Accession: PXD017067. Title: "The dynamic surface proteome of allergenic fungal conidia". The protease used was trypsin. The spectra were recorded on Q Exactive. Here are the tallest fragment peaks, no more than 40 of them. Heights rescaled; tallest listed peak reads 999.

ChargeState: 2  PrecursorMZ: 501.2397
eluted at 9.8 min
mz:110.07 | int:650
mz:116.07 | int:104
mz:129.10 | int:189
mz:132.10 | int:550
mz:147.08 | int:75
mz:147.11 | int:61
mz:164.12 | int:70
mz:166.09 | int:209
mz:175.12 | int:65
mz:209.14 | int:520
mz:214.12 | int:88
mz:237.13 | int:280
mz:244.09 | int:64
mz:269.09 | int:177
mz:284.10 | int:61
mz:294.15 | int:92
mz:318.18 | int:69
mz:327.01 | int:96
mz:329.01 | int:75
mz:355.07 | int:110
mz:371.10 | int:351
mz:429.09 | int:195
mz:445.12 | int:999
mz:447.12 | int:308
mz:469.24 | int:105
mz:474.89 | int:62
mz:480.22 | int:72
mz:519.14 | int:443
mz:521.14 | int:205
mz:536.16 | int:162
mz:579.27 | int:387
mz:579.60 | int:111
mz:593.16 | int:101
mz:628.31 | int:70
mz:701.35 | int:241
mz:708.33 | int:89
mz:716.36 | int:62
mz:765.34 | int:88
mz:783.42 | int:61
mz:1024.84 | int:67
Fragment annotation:
- 147.11: y_1 +K
- 765.34: y_7
- 237.13: b_2 +HV
- 294.15: b_3 +G
- 480.22: b_5 +DA
- 708.33: b_7 +VE
- 129.10: y_1-H2O
- 701.35: y_7-CH4SO
- 209.14: a_2
- 469.24: precursor-CH4SO 2+
- 244.09: internal GDA
- 110.07: immonium H
Ranked matches:
- HVGDAVEM[Oxidation]K - 65%